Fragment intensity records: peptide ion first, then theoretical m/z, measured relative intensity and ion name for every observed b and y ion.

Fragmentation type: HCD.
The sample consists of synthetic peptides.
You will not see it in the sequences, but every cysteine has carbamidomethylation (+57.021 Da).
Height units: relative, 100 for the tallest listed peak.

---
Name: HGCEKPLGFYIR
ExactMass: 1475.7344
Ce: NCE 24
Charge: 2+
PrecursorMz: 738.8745
mz: [175.119,195.088,484.161,612.256,641.834,670.345,865.493,993.588,1122.631,1282.661,1339.683]
intensity: [13,23,18,58,49,86,100,17,18,38,22]
annotation: ["y1","b2","b4","b5","y10^2","y11^2","y7","y8","y9","y10","y11"]

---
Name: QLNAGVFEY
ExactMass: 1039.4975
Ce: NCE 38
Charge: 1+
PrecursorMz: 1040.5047
mz: [182.081,242.150,311.124,356.193,427.230,484.251,583.320]
intensity: [15,95,3,100,7,24,6]
annotation: ["y1","b2","y2","b3","b4","b5","b6"]

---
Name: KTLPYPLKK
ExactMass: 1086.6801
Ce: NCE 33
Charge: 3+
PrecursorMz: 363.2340
mz: [147.113,230.150,243.176,275.208,343.234,373.234,388.292,440.287,485.345,603.350,648.408,745.461]
intensity: [94,5,13,79,52,5,30,28,100,4,7,7]
annotation: ["y1","b2","y4^2","y2","b3","y6^2","y3","b4","y4","b5","y5","y6"]

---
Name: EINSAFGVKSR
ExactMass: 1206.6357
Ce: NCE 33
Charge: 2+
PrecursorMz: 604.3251
mz: [175.119,243.134,262.151,273.672,347.206,357.177,382.724,390.246,426.240,444.209,483.262,489.314,515.246,539.804,546.336,662.314,693.404,719.336,764.441,818.404,851.473,965.516,1033.531,1078.600]
intensity: [12,23,18,2,12,10,11,27,12,6,50,10,3,12,74,1,100,1,47,1,48,84,1,1]
annotation: ["y1","b2","y2","y5^2","y6^2","b3","y7^2","y3","y8^2","b4","y9^2","y4","b5","y10^2","y5","b6","y6","b7","y7","b8","y8","y9","b10","y10"]

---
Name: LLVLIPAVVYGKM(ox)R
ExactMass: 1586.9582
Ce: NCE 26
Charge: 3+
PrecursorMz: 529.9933
mz: [175.119,227.175,322.154,326.244,335.671,385.205,434.739,439.328,450.249,470.258,507.271,518.784,552.412,575.326,631.868,670.334,681.402,737.944,769.403,819.570,868.471,939.508,1036.561,1149.645]
intensity: [1,46,1,19,1,1,1,5,1,1,3,100,1,32,39,4,81,8,3,1,1,1,15,1]
annotation: ["y1","b2","y2","b3","y5^2","y6^2","y7^2","b4","y3","y8^2","y4","y9^2","b5","y10^2","y11^2","y5","y12^2","y13^2","y6","b8","y7","y8","y9","y10"]

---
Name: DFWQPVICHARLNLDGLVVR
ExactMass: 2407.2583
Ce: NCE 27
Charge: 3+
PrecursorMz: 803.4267
mz: [175.119,263.103,449.182,543.361,577.241,577.854,681.902,761.917,773.362,818.459,867.993,916.520,980.549,1073.589]
intensity: [1,3,8,4,3,1,1,4,1,4,2,100,16,4]
annotation: ["y1","b2","b3","y5","b4","y10^2","y12^2","y13^2","b6","y14^2","y15^2","y16^2","y17^2","y18^2"]

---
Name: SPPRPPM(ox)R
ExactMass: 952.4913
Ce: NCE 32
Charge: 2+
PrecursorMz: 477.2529
mz: [175.119,185.092,385.211,433.737,438.246,516.260,769.414,779.387]
intensity: [100,63,14,11,45,32,13,16]
annotation: ["y1","b2","y6^2","y7^2","b4","y4","y6","b7"]

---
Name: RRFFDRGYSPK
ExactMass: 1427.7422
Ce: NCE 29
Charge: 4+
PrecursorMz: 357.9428
mz: [147.113,157.108,203.120,230.643,244.166,247.634,293.496,304.177,312.503,331.198,354.195,361.690,366.858,395.869,411.709,428.220,439.741,468.252,485.243,549.783,551.282,558.777,593.299,641.826,722.373]
intensity: [6,2,1,1,5,1,4,1,7,2,2,9,23,100,3,4,1,1,2,6,1,1,1,1,1]
annotation: ["y1","b2^2","b4^3","b3^2","y2","y4^2","b6^3","b4^2","b7^3","y3","y6^2","b5^2","b8^3","b9^3","y7^2","b10^3","b6^2","b7^2","y8^2","b8^2","y5","y9^2","b9^2","b10^2","b5"]